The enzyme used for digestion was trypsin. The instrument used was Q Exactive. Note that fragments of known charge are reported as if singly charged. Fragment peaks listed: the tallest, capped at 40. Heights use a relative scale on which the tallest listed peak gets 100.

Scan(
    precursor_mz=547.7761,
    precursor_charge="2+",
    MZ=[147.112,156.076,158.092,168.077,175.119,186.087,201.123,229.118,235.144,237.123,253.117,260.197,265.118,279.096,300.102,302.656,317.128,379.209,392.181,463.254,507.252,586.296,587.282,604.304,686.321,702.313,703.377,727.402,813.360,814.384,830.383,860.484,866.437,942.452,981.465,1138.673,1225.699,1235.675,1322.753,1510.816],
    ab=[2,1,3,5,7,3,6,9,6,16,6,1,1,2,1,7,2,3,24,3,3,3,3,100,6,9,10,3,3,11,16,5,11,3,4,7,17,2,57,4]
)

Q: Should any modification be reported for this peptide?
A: No.

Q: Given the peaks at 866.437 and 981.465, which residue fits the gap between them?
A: The gap comes to 115.028. The residue that fits is aspartate (D), residue mass 115.027.

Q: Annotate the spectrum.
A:
y6 604.304
b3 392.181
y8 866.437
y7 703.377
b2 229.118
y1 175.119
y6(2+) 302.656
a2 201.123
y9 981.465
y1-17 158.092
y5 507.252
y6-18 586.296
y6-17 587.282
int(DY) 279.096

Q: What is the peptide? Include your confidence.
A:
1) LDYVPSSASR - firm